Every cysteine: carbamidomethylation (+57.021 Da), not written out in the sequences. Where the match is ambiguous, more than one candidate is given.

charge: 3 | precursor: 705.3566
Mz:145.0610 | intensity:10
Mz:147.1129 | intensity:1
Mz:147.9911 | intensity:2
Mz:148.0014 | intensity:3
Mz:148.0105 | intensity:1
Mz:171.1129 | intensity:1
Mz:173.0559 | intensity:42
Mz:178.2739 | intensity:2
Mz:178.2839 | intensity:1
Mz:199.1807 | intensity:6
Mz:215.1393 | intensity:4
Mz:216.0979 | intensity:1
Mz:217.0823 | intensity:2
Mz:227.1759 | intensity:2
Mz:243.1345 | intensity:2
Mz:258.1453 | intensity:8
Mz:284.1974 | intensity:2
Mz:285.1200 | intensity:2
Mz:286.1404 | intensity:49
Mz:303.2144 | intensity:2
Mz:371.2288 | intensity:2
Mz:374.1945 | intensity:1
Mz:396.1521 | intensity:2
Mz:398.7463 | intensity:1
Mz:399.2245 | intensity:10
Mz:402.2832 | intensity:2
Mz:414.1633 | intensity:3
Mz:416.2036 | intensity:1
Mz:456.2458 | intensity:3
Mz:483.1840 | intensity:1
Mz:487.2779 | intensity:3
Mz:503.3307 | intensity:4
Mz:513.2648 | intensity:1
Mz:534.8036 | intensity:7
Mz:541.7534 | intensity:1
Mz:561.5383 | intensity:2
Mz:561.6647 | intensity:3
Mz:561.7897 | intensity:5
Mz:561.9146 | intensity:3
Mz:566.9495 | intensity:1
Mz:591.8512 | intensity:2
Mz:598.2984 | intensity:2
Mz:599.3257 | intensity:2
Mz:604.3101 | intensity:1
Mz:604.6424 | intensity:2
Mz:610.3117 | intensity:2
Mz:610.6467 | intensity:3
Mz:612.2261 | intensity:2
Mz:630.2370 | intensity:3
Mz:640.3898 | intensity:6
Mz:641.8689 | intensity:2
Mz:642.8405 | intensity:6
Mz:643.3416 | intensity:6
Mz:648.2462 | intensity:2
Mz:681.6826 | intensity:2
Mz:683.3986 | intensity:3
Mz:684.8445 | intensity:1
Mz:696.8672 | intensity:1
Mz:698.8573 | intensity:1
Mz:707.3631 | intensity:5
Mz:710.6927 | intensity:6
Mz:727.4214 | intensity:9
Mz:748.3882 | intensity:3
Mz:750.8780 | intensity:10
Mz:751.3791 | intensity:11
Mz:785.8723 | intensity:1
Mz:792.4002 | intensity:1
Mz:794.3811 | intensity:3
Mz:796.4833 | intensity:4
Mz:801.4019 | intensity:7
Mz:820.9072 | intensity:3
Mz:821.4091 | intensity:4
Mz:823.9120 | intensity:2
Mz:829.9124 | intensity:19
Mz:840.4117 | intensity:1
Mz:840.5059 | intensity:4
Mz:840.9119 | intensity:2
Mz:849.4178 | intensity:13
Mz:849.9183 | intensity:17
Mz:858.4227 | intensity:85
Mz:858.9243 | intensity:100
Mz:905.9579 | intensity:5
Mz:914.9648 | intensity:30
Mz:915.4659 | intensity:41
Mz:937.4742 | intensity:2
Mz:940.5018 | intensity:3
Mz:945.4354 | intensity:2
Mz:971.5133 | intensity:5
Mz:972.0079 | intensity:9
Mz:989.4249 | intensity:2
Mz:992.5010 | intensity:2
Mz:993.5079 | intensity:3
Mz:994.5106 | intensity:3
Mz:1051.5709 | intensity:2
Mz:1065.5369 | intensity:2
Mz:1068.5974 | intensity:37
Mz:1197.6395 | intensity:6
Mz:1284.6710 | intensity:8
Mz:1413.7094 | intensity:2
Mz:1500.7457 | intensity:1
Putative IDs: {"[+43.0058]-EIIGGTSESEPMLSHTVRK": "fairly high"}
Formula: C88H148N26O32S | Theoretical neutral mass: 2113.0474 Da | Mass error: +0.3 ppm | Matched intensity: 85% | Bonds covered: 17 of 18 | Observed mass: 2113.048 Da
Fragment matches: 858.9243 is y16^2 M+1, 858.4227 is y16^2, 286.1404 is b2, 173.0559 is b1, 915.4659 is y17^2 M+1, 1068.5974 is y9, 914.9648 is y17^2, 829.9124 is y15^2, 849.9183 is y16-NH3^2, 849.4178 is y16-H2O^2, 751.3791 is y13^2 M+1, 399.2245 is b3, 750.8780 is y13^2, 145.0610 is a1, 727.4214 is y6, 972.0079 is y18^2 M+1, 1284.6710 is y11, 258.1453 is a2, 534.8036 is y9^2, 801.4019 is y14^2, 643.3416 is y11^2 M+1, 642.8405 is y11^2, 640.3898 is y5, 199.1807 is internal II-CO, 1197.6395 is y10, 971.5133 is y18^2, 905.9579 is y17-H2O^2, 707.3631 is y12^2, 503.3307 is y4, 840.5059 is y7, 821.4091 is y15-H2O^2 M+1, 456.2458 is b4, 820.9072 is y15-H2O^2, 610.6467 is y17^3 M+1, 371.2288 is a3, 303.2144 is y2, 1413.7094 is y12, 217.0823 is internal SE, 402.2832 is y3, 610.3117 is y17^3, 1051.5709 is y9-NH3, 599.3257 is y10^2, 227.1759 is internal II, 284.1974 is internal IIG, 216.0979 is internal GGT, 147.1129 is y1, 171.1129 is internal IG, 513.2648 is b5, 1500.7457 is y13, 792.4002 is y14-H2O^2

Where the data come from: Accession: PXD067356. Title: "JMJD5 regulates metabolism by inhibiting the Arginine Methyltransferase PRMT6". The study's record names Homo sapiens and Mus musculus. The peptides result from digestion with trypsin. How were the spectra acquired? On Orbitrap Fusion Lumos, using HCD.